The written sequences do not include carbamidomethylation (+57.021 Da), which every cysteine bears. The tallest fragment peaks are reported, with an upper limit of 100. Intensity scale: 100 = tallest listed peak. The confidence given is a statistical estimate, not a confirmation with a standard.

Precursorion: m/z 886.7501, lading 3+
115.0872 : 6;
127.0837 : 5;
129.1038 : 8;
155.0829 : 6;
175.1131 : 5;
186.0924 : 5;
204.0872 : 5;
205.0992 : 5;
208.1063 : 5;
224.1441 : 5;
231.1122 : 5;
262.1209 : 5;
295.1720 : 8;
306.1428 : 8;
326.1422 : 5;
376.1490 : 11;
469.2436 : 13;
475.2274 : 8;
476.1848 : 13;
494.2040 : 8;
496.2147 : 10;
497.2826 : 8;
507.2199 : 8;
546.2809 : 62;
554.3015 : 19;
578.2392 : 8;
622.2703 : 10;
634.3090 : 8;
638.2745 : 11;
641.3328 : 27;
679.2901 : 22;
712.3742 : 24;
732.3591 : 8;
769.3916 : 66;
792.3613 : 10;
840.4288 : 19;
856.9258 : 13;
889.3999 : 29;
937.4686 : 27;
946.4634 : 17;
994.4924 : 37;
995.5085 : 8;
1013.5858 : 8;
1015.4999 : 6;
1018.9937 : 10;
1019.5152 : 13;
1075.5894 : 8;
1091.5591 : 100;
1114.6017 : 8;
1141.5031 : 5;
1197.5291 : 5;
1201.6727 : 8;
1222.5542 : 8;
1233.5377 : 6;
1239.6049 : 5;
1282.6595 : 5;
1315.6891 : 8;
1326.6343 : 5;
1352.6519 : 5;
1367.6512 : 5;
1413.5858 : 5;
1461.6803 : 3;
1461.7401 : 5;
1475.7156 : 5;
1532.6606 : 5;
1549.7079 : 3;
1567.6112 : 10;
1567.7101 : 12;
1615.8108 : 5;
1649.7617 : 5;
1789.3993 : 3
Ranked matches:
  GFTGMQGPP[+15.9949]GPPGPSGEPGPAGASGPAGPR (moderate, 80%)
  GFTGMQGPPGPP[+15.9949]GPSGEPGPAGASGPAGPR (very weak, 10%)
  GFTGMQGP[+15.9949]PGPPGPSGEPGPAGASGPAGPR (very weak, 5%)
Neutral mass: 2657.228 Da
Peak labels, taking the likeliest candidate: y_5 497.2826 | y_6 554.3015 | y_7 641.3328 | y_8 712.3742 | y_9 769.3916 | y_10 840.4288 | y_11 937.4686 | y_11 2+ 469.2436 | y_12 994.4924 | y_13 1091.5591 | y_13 2+ 546.2809 | y_17 1461.6803 | y_19 1615.8108 | y_20 2+ 856.9258 | y_24 2+ 1018.9937 | b_2 205.0992 | b_3 306.1428 | b_5 494.2040 | b_6 622.2703 | b_7 679.2901 | b_9 889.3999 | b_13 1197.5291 | b_17 1567.7101

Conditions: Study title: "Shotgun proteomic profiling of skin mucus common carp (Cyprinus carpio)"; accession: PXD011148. Sampled organism(s): Cyprinus carpio. Sample conditions: material: skin mucus; treatment: non-exposed control; group: non-exposed control. The protease here was trypsin. Measured on TripleTOF 5600.